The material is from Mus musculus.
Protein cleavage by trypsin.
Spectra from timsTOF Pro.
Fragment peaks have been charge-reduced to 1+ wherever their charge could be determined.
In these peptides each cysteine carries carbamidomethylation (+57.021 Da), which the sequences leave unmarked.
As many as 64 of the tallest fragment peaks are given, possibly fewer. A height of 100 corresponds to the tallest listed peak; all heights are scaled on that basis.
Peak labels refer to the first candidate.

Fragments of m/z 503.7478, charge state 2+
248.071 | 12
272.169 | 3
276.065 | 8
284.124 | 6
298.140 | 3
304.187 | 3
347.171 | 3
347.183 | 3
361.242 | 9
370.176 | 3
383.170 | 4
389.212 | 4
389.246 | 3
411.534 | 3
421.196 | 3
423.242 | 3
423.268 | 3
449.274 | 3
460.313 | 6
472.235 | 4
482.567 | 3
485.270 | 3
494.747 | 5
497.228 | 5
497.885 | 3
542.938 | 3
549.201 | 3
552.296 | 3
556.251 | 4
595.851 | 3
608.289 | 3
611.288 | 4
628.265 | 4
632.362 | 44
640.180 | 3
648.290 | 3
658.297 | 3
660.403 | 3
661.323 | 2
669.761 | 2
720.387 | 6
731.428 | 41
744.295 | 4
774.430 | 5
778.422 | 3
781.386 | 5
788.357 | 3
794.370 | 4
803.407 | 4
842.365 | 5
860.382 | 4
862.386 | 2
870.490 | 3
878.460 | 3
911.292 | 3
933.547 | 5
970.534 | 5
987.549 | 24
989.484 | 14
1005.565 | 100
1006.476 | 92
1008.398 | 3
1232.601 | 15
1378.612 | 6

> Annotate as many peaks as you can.
248.071 a2, 276.065 b2, 361.242 y2, 632.362 y5, 731.428 y6, 842.365 b7-H2O, 860.382 b7

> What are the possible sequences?
DCVEAAK[hydroxyisobutyryl]K, 85%; or DCVEAAKK[hydroxyisobutyryl], 5%

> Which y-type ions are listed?
y2, y5 and y6.

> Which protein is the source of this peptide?
Vigilin (Hdlbp, Q8VDJ3), residues 854 to 861.

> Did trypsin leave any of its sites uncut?
None present.

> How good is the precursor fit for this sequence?
Against the calculated m/z of 503.7473, the error is +0.9 ppm.